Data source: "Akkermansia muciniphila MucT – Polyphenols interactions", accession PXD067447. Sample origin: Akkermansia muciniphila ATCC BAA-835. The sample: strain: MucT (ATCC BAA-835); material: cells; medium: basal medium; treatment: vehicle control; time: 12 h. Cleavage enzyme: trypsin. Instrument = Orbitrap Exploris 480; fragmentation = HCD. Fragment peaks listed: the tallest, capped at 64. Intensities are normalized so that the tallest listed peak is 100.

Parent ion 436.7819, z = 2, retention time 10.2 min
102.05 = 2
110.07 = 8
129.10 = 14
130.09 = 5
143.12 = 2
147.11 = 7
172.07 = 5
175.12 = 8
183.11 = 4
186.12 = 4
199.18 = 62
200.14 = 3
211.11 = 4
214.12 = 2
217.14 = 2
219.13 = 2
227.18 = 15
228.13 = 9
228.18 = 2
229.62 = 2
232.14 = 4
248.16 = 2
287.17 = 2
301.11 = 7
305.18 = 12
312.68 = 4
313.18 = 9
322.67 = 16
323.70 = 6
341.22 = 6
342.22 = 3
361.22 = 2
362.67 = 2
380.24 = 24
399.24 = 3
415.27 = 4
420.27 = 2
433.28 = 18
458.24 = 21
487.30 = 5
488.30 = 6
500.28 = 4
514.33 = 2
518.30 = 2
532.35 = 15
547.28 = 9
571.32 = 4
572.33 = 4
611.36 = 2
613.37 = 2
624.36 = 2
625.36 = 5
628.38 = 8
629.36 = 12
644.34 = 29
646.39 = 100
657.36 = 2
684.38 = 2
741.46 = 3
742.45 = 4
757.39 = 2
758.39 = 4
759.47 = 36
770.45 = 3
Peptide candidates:
- LLNVKGTK (confidence 99%)
PTMs: none; Theoretical neutral mass: 871.5491 Da; Precursor error: +0.2 ppm; Share of listed intensity explained: 66%; Cleavages seen: 7 of 7; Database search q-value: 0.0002; Protein match: succinate dehydrogenase (Amuc_0985, B2UQS9); Position in protein: 504-511; Taxon: Akkermansia muciniphila; Neutral mass: 871.549 Da; Residues the ladder does not order: none
Peak annotations:
- y1-H2O, 129.10
- y1-NH3, 130.09
- y1, 147.11
- internal KG, 186.12
- a2, 199.18
- internal LN-CO, 200.14
- internal NV, 214.12
- b2, 227.18
- internal LN, 228.13
- y2, 248.16
- y3-H2O, 287.17
- y3, 305.18
- y6++, 323.70
- b3, 341.22
- y7++, 380.24
- internal NVKG, 399.24
- y4-H2O, 415.27
- y4, 433.28
- y5-H2O, 514.33
- y5, 532.35
- y6-H2O, 628.38
- y6-NH3, 629.36
- y6, 646.39
- y7-H2O, 741.46
- y7-NH3, 742.45
- y7, 759.47
Looks chimeric with: NGEIPEGR (2+), giving b2 172.07, y1 175.12, y2 232.14, b3 301.11, y4 458.24, y5 571.32, y7 757.39